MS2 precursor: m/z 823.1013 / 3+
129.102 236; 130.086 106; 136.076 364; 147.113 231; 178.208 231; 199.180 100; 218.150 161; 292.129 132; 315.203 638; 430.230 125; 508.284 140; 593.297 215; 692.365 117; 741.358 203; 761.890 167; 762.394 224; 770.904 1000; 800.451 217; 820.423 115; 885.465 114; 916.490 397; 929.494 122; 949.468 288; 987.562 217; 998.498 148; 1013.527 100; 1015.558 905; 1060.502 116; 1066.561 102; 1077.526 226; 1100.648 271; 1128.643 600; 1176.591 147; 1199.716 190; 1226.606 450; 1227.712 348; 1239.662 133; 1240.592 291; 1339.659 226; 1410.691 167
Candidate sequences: {"EVLRPTYGVIVYQEQVM(+15.99)EVAK": "confident"}
Mods: oxidation on M17
Chemical formula: C111H179N27O34S
Bonds covered: 11 of 20
Precursor neutral mass: 2466.282 Da
Stretches of unproven order: E1-G8, M17-V19
Annotated peaks: 129.10 y1-H2O | 130.09 y1-NH3 | 136.08 imm(Y) | 147.11 y1 | 218.15 y2 | 292.13 internal YQ | 508.28 b9²⁺ | 593.30 y5 | 692.37 y6 | 820.42 y7 | 885.47 y8-CH4SO | 916.49 b8 | 929.49 b16-NH3²⁺ | 949.47 y8 | 987.56 a9 | 1013.53 y9-CH4SO | 1015.56 b9 | 1060.50 y9-NH3 | 1077.53 y9 | 1100.65 a10 | 1128.64 b10 | 1176.59 y10-CH4SO | 1199.72 a11 | 1227.71 b11 | 1240.59 y10 | 1339.66 y11

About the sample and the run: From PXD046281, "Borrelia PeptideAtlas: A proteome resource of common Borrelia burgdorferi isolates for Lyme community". Origin (species): Borreliella burgdorferi. Experimental condition: run type: fraction series; strain: B31-5A4; extract: total proteome, high pH reversed-phase fractionation; fraction: fraction 5.